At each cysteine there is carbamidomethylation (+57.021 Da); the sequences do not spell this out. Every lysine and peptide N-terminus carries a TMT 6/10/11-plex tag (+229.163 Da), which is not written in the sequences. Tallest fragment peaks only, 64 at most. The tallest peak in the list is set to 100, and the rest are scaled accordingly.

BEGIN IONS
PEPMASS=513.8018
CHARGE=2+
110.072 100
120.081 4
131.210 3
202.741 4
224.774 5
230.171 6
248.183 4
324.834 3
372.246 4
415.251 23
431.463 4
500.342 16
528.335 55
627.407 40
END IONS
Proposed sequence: ANIVHLM
Assignment confidence: likely, 75%
Lower-ranked matches: anything else [unlikely, 25%]
Neutral mass: 1025.589 Da
Peak labels: 110.072 immonium H; 230.171 cleaved tag; 415.251 b2; 500.342 a3; 528.335 b3; 627.407 b4

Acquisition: Sample organism: Homo sapiens. Recorded for this sample: material: lysate mix of HEK293, K-562, HepG2 cells and placenta; method: kinobeads pull-down, TMT labelled. Enzymatic digestion was performed using trypsin.